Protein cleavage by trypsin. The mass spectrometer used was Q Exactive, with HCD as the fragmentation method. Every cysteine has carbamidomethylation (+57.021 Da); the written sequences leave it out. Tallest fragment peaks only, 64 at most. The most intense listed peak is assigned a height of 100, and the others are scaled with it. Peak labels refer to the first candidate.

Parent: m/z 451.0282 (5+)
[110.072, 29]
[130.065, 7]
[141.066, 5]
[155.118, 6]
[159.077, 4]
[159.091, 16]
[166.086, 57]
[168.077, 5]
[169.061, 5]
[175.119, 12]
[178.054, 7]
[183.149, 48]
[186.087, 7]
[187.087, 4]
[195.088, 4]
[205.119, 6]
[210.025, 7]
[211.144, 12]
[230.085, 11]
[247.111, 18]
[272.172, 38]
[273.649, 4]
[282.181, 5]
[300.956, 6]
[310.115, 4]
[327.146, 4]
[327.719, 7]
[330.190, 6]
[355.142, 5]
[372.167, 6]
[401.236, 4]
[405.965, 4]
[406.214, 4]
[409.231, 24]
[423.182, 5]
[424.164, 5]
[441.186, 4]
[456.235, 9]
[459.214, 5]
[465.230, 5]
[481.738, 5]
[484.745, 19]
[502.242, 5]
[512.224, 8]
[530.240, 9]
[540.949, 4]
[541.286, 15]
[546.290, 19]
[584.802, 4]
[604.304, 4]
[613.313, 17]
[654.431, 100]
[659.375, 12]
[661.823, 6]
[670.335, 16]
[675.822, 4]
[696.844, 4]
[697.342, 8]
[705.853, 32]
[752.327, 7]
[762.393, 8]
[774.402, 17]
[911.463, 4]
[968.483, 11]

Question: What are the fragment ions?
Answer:
* 175.119 = y1
* 272.172 = y2
* 409.231 = y3
* 205.119 = y3(2+)
* 546.290 = y4
* 273.649 = y4(2+)
* 659.375 = y5
* 330.190 = y5(2+)
* 774.402 = y6
* 911.463 = y7
* 456.235 = y7(2+)
* 968.483 = y8
* 484.745 = y8(2+)
* 541.286 = y9(2+)
* 584.802 = y10(2+)
* 613.313 = y11(2+)
* 670.335 = y12(2+)
* 705.853 = y13(2+)
* 762.393 = y14(2+)
* 540.949 = y15(3+)
* 186.087 = b2
* 372.167 = b3
* 530.240 = b5
* 604.304 = y11-H2O(2+)
* 661.823 = y12-NH3(2+)
* 696.844 = y13-H2O(2+)
* 697.342 = y13-NH3(2+)
* 168.077 = b2-H2O
* 169.061 = b2-NH3
* 355.142 = b3-NH3
* 441.186 = b4-H2O
* 512.224 = b5-H2O
* 502.242 = a5
* 141.066 = internal SA-H2O
* 159.077 = internal SA
* 183.149 = internal PI-CO
* 195.088 = internal GH
* 211.144 = internal PI
* 282.181 = internal PIA
* 310.115 = internal GHD
* 110.072 = imm H
* 159.091 = imm W

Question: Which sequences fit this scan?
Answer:
1. QGWSATPIANGSLGHDIHHPR (prob. 99%)

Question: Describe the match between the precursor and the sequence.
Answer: The expected m/z is 451.0281, making the error +0.2 ppm.

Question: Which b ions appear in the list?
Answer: b2, b3 and b5.

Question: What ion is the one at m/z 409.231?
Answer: You are looking at y3 at m/z 409.231, which corresponds to the last 3 residues (HPR), charge 1+.